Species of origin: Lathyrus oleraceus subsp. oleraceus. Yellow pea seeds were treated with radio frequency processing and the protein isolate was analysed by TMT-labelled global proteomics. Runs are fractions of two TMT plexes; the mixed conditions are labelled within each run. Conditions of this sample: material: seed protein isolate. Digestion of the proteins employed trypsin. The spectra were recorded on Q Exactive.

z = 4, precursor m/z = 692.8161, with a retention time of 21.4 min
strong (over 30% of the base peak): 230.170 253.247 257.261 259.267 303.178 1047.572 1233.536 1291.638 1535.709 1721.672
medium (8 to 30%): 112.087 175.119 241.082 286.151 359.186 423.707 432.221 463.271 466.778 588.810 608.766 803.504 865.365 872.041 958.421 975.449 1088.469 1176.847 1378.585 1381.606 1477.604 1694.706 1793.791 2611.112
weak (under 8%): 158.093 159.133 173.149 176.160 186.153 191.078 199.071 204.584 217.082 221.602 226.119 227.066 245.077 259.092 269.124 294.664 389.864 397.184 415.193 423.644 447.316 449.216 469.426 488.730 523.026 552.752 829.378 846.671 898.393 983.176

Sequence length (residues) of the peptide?
18 amino acid residues.

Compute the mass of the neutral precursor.
Evaluating 4 × (m/z − 1.00728) gives 2767.235 Da.

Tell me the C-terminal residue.
That is arginine (R).

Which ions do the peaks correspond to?
y1 +R 175.119; y2 +Q 303.178; y3 +E 432.221; y4²⁺ +R 294.664; y5²⁺ +E 359.186; y6²⁺ +E 423.707; y7 +E 975.449; y8²⁺ +E 552.752; y9 +E 1233.536; y11 +ED 1477.604; y13 +ED 1721.672; b3 +[+229.1629]-SEK[+229.1629] 803.504; b4²⁺ +E 466.778; b5 +D 1047.572; b6²⁺ +E 588.810; b7 +D 1291.638; b9 +ED 1535.709; b11 +EE 1793.791; y1-NH3 158.093; y2-NH3 286.151; y3-NH3 415.193; y6-NH3 829.378; y7-NH3 958.421; internal-ED-CO 217.082; internal-ED-H2O 227.066; internal-EE-H2O 241.082; internal-ED 245.077; internal-EE 259.092; imm. R-NH3 112.087; intact tag 230.170

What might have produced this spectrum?
[+229.1629]-SEK[+229.1629]EDEDEDEEEEEREQR - 99%

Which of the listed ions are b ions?
b3, b4, b5, b6, b7, b9 and b11.